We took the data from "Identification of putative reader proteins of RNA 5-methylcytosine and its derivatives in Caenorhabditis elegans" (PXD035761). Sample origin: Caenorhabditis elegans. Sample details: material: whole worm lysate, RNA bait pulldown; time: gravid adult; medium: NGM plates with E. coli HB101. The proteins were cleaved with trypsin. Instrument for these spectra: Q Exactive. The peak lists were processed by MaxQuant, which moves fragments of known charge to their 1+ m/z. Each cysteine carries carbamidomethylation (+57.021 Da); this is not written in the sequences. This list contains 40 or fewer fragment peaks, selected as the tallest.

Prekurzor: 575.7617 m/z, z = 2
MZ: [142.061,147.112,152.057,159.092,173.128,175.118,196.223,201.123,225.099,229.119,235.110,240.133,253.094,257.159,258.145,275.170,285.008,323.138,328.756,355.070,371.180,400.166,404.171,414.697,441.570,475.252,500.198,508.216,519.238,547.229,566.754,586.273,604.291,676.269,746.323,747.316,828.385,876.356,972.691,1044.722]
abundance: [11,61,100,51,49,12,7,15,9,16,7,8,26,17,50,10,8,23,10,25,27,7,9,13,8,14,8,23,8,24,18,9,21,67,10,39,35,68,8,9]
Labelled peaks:
- b7, 876.36
- b5, 676.27
- y1, 147.11
- y2-NH3, 258.15
- b6, 747.32
- y7, 828.39
- y6(2+), 371.18
- b4, 547.23
- b2, 323.14
- y5, 604.29
- precursor-H2O(2+), 566.75
- y2-H2O, 257.16
- y4, 475.25
- y7(2+), 414.70
- y2, 275.17
- int SH, 225.10
- y5-H2O, 586.27
- a4, 519.24
- int FS, 235.11
Proposed sequence: [Formyl]-FFSHEAEQK
Assignment confidence: 0.90
Lower-ranked matches: none
Mods: formylation on the N-terminus; Calculated monoisotopic mass: 1149.5091 Da; Mass error: -0.2 ppm; Cleavages seen: 7 of 8; Species: Caenorhabditis elegans; Precursor neutral mass: 1149.509 Da